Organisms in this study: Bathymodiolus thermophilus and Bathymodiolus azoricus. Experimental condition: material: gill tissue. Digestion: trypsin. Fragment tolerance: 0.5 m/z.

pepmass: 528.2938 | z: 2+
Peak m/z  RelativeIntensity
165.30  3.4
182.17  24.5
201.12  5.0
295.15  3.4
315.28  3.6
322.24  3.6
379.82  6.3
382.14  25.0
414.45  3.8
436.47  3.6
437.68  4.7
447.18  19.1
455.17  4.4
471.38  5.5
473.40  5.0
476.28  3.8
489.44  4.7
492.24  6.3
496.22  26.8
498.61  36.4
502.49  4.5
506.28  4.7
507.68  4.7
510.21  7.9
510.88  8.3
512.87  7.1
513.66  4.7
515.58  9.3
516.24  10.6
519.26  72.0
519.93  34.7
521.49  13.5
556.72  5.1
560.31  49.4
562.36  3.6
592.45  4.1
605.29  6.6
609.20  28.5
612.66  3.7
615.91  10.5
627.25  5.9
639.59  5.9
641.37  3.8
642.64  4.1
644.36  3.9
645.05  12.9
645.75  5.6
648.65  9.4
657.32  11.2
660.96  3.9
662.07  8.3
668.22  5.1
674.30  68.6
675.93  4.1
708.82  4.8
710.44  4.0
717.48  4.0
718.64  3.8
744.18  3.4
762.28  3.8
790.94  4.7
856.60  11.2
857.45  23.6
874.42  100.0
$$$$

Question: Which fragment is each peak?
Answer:
182.17,y1
295.15,y2
382.14,y3
447.18,b4
496.22,y4
519.26,precursor-H2O++
560.31,b5
609.20,y5
657.32,b6-NH3
674.30,b6
857.45,b8-NH3
874.42,b8

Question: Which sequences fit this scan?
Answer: LGYILNSIY - 0.99

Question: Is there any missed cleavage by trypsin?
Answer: It has none.

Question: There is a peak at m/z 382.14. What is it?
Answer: The identity of the m/z 382.14 peak is y3: the last 3 residues (SIY), charge 1+.